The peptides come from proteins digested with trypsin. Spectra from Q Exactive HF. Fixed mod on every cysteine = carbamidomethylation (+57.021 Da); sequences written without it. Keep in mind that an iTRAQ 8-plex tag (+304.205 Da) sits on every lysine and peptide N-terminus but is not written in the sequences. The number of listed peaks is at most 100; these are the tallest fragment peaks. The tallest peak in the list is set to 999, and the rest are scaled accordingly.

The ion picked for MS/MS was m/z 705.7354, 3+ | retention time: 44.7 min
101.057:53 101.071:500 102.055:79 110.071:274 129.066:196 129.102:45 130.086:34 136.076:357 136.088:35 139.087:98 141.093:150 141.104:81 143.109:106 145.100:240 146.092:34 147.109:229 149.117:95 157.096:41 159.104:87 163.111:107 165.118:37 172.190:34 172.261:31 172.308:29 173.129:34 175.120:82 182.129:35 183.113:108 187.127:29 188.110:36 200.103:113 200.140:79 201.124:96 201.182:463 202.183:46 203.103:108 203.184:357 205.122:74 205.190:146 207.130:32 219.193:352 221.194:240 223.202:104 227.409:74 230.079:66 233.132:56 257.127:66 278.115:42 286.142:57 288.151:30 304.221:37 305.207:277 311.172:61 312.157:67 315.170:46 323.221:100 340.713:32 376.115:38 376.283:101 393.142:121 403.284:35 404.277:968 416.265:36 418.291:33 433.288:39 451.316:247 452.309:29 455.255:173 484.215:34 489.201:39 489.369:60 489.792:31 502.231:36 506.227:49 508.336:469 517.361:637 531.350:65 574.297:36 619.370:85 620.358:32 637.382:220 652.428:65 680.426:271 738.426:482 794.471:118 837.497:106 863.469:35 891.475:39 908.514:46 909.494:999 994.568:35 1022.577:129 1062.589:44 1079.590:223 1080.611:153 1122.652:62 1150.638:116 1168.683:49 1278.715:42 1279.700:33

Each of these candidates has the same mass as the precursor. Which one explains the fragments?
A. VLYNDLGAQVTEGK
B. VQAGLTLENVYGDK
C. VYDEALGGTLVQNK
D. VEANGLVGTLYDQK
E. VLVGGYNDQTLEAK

A = VLYNDLGAQVTEGK. Series b and y, matched ions: 14 for A, 2 for B, 2 for C, 2 for D and 3 for E.

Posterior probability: 99%
Annotated peaks:
101.071	Imm-Q
102.055	Imm-E
129.066	int. GA
136.076	Imm-Y
173.129	int. VT-CO
183.113	int. VT-H2O
200.103	int. AQ
201.124	int. VT
376.283	a1
404.277	b1
451.316	y1
489.369	a2
508.336	y2
517.361	b2
619.370	y3-H2O
620.358	y3-NH3
637.382	y3
652.428	a3
680.426	b3
738.426	y4
794.471	b4
837.497	y5
891.475	b5-H2O
909.494	b5
1022.577	b6
1062.589	b7-NH3
1079.590	b7
1150.638	b8
1278.715	b9